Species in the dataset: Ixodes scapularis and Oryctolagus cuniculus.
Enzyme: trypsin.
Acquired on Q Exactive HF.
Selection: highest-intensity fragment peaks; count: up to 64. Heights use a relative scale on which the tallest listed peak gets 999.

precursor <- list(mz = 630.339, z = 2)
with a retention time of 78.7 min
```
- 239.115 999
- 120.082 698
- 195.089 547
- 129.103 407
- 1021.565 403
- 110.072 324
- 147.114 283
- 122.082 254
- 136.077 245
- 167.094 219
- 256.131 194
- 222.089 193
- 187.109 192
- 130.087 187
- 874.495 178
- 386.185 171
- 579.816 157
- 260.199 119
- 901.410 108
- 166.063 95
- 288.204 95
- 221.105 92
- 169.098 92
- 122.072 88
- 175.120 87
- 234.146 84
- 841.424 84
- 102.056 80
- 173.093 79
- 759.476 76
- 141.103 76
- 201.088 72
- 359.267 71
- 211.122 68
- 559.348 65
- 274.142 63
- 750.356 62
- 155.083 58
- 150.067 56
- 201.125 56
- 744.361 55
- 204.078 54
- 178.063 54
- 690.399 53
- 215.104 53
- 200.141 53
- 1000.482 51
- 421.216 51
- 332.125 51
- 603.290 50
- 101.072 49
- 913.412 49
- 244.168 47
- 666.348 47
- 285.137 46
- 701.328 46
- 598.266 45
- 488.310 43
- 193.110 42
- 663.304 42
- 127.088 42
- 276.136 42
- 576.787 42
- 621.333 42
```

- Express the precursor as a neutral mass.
  Neutral mass: 1258.663 Da; formula: (m/z − 1.00728) × 2.

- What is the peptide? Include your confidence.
  * THFDTVAEVLK: 99%

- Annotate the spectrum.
  imm. E 102.056, imm. H 110.072, imm. F 120.082, y1-H2O 129.103, y1-NH3 130.087, y1 147.114, internal-AE-CO 173.093, internal-AE 201.088, internal-TV 201.125, a2 211.122, b2-H2O 221.105, b2 239.115, y2 260.199, internal-HF 285.137, y3 359.267, b3 386.185, y4 488.310, y5 559.348, y10(2+) 579.816, parent-H2O(2+) 621.333, b6 701.328, y8 874.495, b8 901.410, b9 1000.482, y9 1021.565

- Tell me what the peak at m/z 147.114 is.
  m/z 147.114, ion y1, the last residue (K), charge 1+.